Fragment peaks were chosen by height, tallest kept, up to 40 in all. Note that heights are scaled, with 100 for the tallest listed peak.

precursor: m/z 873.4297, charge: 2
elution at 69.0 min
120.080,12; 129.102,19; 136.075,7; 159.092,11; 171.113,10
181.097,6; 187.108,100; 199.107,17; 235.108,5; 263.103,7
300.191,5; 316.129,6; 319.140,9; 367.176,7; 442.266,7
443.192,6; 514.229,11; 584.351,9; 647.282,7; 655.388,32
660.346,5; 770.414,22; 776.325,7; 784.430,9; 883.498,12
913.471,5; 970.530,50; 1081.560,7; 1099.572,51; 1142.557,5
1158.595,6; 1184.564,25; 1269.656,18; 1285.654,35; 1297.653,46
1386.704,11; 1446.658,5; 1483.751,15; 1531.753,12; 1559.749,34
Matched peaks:
187.11,y2
300.19,y3
584.35,y5
655.39,y6
770.41,y7
883.50,y8
970.53,y9
1099.57,y10
1285.65,y11
1386.70,y12
1483.75,y13
263.10,b2
647.28,b5
776.33,b6
1446.66,b12
1559.75,b13
1081.56,y10-H2O
443.19,b4-H2O
235.11,a2
1531.75,a13
171.11,internal-PT-CO
181.10,internal-PT-H2O
199.11,internal-PT
316.13,internal-WE
514.23,internal-PTWE
120.08,F immonium
159.09,W immonium
Plausible peptides:
* FDPTWESLDARQLPA [confident, 99%]
Modifications: none
Calculated mass: 1744.8420 Da
Mass error: +1.6 ppm
Bonds covered: 11 of 14
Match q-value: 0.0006
Protein: Plasma alpha-L-fucosidase (FUCA2, Q9BTY2)
Residues: 34-48
Measured neutral mass: 1744.845 Da
Order not fixed by the main ion series: F1-D2, R11-Q12, P14-A15

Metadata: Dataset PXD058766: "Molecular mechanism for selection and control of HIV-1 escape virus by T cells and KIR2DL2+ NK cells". The study's record names Homo sapiens and Human immunodeficiency virus 1. HLA class I-peptide complexes immunoprecipitated with W6/32 from infected cells, acid-eluted, RP-HPLC pre-fractionated into odd/even pools; nanoLC C18 60 min gradient, Q Exactive HF-X DDA, HCD. Sample details: strain: CD4.221-C*12:02; material: B lymphoblastoid cells; treatment: HIV-1 NL4-3 PolV472A infection; genotype: virus Pol V472A mutant; time: 3 days post infection; extract: HLA class I peptides (W6/32 immunoprecipitation); fraction: even fraction pool. Prep note: protease digestion skipped.